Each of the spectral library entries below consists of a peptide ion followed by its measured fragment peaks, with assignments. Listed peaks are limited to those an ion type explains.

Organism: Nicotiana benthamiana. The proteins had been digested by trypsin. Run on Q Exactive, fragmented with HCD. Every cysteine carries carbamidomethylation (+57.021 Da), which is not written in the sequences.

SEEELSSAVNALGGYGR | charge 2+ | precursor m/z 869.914
	173.128[6] = internal LS-CO
	175.118[17] = y1
	189.087[14] = a2
	199.071[6] = b2-H2O
	201.124[8] = internal LS
	215.139[9] = internal EL-CO
	217.082[33] = b2
	228.134[13] = internal LGG
	232.139[8] = y2
	241.082[8] = internal EE-H2O
	243.134[8] = internal EL
	259.091[24] = internal EE
	346.124[26] = b3
	395.208[6] = y3
	452.224[13] = y4
	457.158[9] = b4-H2O
	475.166[26] = b4
	509.245[44] = y5
	570.245[9] = b5-H2O
	588.251[9] = b5
	622.331[17] = y6
	693.371[16] = y7
	807.410[46] = y8
	906.481[44] = y9
	977.522[33] = y10
	1064.544[56] = y11
	1151.578[100] = y12
	1264.664[29] = y13
	1393.724[8] = y14
Probability correct: 0.99